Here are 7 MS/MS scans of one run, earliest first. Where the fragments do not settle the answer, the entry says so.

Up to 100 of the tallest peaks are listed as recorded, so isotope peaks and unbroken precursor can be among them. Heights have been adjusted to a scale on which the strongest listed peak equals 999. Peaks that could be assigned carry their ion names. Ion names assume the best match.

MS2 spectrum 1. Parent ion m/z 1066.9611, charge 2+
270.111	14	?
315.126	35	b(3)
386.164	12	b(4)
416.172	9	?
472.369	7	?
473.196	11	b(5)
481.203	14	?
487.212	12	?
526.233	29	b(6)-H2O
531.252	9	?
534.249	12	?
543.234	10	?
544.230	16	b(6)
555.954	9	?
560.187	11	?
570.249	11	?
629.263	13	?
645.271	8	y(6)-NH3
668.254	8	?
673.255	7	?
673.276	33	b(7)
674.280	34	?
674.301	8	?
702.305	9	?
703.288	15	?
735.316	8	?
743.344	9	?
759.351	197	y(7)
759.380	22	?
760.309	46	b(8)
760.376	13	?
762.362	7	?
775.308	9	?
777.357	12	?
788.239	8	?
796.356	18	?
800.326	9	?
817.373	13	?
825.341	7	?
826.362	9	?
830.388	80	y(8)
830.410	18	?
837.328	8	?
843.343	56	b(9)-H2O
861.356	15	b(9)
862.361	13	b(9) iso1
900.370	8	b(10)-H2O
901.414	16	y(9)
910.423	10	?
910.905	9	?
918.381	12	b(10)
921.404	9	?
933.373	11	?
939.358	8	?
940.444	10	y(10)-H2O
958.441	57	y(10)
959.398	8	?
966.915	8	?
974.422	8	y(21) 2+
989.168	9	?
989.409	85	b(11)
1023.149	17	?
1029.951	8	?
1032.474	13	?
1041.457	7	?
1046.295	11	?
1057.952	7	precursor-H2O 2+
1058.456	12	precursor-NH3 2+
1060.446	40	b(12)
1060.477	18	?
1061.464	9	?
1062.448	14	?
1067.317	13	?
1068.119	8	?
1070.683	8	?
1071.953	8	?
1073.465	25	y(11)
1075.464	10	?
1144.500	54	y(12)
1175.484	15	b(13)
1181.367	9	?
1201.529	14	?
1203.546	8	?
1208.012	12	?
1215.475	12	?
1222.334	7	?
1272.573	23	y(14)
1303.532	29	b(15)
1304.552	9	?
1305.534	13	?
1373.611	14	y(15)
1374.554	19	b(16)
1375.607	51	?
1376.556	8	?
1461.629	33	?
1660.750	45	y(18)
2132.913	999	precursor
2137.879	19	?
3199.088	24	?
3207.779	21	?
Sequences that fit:
- (cam)-AGEASAESTGAADGAAPEEGEAK (0.70)

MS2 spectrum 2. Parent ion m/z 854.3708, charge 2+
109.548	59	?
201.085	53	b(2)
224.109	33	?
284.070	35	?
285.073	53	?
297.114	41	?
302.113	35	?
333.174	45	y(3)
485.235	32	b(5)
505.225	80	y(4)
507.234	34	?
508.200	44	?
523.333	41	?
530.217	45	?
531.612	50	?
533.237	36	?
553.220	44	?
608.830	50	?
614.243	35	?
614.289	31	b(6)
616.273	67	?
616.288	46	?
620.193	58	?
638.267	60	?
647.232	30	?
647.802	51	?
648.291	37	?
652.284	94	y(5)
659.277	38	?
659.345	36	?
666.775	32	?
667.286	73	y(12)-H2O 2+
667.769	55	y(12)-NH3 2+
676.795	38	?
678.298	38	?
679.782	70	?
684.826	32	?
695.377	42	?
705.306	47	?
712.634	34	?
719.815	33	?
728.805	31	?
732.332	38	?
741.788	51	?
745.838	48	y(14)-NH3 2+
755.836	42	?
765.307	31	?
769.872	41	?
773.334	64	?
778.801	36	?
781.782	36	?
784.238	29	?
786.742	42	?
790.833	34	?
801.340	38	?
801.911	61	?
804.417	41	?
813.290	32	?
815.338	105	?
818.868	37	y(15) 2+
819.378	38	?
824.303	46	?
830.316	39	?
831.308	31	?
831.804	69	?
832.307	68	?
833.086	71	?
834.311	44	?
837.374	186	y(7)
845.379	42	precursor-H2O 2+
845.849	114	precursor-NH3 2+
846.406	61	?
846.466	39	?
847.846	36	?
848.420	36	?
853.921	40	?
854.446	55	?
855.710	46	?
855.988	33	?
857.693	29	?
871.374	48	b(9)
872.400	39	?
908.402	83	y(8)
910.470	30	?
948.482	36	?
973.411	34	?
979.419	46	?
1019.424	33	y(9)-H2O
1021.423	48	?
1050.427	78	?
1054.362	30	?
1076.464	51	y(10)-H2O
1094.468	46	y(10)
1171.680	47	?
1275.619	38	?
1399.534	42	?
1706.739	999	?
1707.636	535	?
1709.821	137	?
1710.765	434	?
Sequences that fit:
- AEVGQEGEAGQFD(cam)GEK (0.60)
- AEVGQEGEAGQFDGE(cam)K (0.15)
The peaks do not settle the modification site.

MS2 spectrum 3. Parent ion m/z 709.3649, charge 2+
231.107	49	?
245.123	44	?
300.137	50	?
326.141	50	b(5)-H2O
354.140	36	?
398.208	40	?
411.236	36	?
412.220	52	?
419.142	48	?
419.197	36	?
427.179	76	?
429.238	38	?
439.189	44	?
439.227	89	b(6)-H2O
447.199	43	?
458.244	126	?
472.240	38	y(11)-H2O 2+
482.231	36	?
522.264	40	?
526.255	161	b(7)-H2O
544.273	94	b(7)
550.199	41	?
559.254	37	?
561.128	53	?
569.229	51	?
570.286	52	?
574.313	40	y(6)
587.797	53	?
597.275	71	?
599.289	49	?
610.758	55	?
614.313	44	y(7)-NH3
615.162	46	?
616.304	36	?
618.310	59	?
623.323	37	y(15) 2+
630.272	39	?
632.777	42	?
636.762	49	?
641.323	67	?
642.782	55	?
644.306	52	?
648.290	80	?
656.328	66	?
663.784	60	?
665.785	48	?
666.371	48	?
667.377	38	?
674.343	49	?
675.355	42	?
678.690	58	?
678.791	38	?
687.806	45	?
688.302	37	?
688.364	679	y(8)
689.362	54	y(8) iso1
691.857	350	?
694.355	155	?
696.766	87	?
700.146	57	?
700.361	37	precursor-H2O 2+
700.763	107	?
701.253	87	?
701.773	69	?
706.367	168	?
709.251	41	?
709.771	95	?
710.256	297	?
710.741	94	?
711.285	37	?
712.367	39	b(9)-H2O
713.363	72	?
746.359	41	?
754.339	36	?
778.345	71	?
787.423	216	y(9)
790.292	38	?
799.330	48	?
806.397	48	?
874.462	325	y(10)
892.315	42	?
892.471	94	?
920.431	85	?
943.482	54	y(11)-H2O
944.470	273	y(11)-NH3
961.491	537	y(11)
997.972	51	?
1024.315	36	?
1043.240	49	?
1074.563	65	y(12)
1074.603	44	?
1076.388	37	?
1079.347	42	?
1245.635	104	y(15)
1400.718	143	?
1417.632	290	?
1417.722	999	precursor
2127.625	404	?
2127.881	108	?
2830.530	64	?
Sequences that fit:
- ATGGGLSSVGGGSST(-h2o)IK (0.15)
- ATGGGLSSVGGGS(-h2o)STIK (0.10)
- ATGGGLSSVGGGSS(-h2o)TIK (0.10)
The peaks do not settle the modification site.

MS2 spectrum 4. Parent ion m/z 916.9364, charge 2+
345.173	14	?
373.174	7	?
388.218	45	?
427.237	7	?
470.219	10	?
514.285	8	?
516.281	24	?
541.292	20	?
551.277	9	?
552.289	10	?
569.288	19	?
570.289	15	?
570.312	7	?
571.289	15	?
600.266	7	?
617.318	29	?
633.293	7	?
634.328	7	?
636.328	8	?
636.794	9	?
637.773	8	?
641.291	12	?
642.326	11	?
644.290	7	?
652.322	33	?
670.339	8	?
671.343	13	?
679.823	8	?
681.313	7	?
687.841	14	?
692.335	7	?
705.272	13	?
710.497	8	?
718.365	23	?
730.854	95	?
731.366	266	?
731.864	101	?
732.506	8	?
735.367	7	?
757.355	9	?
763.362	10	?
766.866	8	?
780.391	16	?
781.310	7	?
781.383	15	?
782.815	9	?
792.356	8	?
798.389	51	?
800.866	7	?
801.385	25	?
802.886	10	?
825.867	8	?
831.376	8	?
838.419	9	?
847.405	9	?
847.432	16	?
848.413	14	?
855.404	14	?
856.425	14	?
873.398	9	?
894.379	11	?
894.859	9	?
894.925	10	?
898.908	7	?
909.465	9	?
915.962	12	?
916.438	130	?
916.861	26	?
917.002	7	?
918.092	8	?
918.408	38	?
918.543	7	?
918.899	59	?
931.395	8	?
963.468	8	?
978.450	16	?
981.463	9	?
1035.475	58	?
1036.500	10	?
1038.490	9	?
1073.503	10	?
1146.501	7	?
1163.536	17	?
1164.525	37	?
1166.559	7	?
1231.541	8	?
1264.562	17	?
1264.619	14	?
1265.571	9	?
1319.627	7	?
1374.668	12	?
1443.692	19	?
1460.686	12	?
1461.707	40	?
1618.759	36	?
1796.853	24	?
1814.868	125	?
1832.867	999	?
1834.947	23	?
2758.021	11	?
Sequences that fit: no reliable match

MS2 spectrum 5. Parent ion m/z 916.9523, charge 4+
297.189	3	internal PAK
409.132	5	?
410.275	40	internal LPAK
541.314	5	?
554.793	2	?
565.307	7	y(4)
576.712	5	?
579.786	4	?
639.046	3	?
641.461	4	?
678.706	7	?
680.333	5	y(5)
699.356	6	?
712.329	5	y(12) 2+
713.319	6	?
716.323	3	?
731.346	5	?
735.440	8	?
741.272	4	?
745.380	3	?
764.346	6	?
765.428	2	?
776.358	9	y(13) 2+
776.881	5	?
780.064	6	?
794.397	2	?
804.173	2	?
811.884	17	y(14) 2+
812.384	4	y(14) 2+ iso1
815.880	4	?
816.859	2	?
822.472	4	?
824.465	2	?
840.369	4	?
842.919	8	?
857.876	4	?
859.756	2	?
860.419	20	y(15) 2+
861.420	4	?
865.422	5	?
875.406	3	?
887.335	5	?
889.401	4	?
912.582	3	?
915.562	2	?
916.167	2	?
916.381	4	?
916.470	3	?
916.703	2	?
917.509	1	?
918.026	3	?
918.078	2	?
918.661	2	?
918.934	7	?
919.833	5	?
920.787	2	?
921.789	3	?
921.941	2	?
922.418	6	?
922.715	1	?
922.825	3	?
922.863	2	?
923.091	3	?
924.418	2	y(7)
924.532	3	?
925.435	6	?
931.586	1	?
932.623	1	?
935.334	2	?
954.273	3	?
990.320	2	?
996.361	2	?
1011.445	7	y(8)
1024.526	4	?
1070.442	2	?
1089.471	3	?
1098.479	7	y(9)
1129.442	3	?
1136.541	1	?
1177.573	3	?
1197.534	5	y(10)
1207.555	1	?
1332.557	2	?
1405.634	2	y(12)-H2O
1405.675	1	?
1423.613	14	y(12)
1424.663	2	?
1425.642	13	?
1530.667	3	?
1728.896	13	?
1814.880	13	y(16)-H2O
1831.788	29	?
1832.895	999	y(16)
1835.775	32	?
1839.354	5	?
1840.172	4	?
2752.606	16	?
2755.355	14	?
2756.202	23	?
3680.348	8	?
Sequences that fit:
- NKSLN(deam)SEM(ox)DNILANLRLPAKPEVSSDEDVQYR via the M+2 peak (0.15)
- NKSLNSEM(ox)DNILAN(deam)LRLPAKPEVSSDEDVQYR via the M+2 peak (0.15)
- NKSLNSEM(ox)DN(deam)ILANLRLPAKPEVSSDEDVQYR via the M+2 peak (0.15)
- N(deam)KSLNSEM(ox)DNILANLRLPAKPEVSSDEDVQYR via the M+2 peak (0.10)

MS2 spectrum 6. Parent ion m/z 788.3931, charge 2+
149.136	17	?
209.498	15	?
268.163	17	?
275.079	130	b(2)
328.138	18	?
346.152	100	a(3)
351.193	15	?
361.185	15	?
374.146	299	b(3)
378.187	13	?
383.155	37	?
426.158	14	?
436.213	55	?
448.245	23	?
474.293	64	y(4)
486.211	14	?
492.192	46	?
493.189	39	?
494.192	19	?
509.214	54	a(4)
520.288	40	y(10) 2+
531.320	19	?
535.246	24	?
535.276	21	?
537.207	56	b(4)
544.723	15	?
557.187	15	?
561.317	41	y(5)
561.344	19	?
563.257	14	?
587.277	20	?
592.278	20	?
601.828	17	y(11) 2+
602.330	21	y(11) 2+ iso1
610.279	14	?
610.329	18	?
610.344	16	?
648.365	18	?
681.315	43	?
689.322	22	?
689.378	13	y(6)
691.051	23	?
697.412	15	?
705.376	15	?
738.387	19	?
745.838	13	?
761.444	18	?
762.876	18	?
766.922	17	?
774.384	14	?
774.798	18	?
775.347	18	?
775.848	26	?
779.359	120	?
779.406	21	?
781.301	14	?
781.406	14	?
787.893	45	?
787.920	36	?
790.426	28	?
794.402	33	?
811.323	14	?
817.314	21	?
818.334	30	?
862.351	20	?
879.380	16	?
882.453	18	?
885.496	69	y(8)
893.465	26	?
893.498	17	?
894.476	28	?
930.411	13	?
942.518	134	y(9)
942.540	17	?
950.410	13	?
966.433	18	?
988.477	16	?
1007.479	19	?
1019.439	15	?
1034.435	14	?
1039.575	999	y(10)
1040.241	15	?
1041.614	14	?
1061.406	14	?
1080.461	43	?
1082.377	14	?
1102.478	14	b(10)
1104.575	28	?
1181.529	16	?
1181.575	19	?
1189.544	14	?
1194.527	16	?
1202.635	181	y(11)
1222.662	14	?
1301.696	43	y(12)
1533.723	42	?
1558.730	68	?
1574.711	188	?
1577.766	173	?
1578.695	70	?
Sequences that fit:
- C(cam)NVYPGPVQSDIVK (0.99)
Modified residues: carbamidomethylation on C1 | Formula: C69H110N18O22S

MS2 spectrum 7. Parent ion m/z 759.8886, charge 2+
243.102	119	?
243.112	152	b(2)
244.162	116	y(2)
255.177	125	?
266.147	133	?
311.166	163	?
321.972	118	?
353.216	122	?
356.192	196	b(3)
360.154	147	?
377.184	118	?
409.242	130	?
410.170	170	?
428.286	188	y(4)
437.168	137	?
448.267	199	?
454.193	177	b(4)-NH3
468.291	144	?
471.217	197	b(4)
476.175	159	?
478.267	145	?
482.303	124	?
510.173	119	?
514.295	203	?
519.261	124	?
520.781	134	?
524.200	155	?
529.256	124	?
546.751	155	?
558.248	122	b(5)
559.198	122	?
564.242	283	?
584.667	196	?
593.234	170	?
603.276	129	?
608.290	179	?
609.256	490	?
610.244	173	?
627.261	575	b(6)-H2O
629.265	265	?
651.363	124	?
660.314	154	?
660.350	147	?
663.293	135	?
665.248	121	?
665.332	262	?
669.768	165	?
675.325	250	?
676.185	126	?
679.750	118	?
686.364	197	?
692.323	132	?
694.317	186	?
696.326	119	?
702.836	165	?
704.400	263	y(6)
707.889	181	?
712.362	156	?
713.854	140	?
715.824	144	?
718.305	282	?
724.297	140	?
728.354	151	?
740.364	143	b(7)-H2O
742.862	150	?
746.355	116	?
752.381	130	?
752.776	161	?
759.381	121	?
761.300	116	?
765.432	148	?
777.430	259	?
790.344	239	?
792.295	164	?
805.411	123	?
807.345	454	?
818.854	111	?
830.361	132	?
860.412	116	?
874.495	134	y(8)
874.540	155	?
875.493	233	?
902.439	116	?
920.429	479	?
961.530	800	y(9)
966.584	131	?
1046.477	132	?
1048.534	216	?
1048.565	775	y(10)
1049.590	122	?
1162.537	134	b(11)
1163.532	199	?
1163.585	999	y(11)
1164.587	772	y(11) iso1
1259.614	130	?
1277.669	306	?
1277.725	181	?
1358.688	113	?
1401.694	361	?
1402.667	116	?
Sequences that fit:
- (cam)-ANIDSSIGEFAIPK (0.70)

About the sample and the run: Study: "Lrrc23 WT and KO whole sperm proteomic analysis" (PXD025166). Sample from Mus musculus. Experimental condition: material: sperm; genotype: Lrrc23 knockout; extract: urea lysate, trypsin digest. Proteolysis was carried out with trypsin. MS used: timsTOF Pro.